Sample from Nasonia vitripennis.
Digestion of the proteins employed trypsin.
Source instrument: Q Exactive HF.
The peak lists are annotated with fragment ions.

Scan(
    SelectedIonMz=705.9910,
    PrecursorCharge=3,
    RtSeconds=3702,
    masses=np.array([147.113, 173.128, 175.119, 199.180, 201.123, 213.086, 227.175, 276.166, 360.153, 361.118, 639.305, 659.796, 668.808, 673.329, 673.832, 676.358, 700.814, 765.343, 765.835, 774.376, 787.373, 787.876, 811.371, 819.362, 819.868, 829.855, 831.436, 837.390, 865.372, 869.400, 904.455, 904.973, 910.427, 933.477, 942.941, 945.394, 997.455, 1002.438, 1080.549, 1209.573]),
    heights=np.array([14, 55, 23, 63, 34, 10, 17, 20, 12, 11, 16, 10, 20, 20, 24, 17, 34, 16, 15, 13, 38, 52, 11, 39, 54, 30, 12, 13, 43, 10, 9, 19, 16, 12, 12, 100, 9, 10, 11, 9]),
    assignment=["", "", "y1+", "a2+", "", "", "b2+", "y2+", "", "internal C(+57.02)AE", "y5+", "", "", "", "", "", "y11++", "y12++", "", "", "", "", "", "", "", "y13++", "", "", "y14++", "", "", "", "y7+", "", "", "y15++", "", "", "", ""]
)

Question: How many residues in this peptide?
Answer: 17 residues long.

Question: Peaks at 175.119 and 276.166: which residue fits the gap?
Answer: gap=101.047; residue=threonine (T); residue mass=101.048

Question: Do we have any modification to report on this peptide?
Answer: Yes (carbamidomethylation on C3).

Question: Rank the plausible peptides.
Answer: IIC(+57.02)AEEPFMDRDFSETR (confidence 0.99)

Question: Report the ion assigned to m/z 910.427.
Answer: m/z 910.427 corresponds to y7+, i.e. the last 7 residues (RDFSETR), charge 1+.

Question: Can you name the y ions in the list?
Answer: y1, y2, y5, y7, y11, y12, y13, y14 and y15.

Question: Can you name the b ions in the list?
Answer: b2.

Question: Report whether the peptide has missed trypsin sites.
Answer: 1 found, after R11.